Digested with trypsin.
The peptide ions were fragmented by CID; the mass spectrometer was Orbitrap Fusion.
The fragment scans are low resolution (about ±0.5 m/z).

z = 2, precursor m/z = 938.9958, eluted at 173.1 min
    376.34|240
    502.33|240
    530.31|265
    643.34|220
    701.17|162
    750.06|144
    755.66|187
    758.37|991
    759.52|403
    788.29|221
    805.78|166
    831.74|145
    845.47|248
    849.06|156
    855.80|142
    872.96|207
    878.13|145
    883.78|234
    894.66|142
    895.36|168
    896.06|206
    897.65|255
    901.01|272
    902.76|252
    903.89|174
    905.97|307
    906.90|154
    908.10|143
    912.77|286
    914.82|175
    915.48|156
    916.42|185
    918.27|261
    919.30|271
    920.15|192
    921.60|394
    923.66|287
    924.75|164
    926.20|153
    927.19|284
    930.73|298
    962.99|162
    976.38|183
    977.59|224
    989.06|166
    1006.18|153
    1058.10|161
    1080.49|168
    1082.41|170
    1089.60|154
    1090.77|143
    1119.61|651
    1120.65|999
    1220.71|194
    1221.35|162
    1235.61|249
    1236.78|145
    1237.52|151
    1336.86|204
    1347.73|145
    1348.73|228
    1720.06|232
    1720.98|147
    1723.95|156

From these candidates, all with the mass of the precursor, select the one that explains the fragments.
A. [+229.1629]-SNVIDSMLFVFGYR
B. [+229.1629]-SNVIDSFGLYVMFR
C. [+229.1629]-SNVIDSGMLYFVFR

Option A. Count of matched b and y ions: 11 for A, 6 for B and 7 for C.

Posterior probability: 99%
Marked peaks: 758.37 -> b5+, 1119.61 -> y9+, 759.52 -> b5+ isotope, 530.31 -> b3+, 845.47 -> b6+, 502.33 -> a3+, 788.29 -> y6+, 643.34 -> b4+, 976.38 -> b7+, 1089.60 -> b8+, 1347.73 -> y11+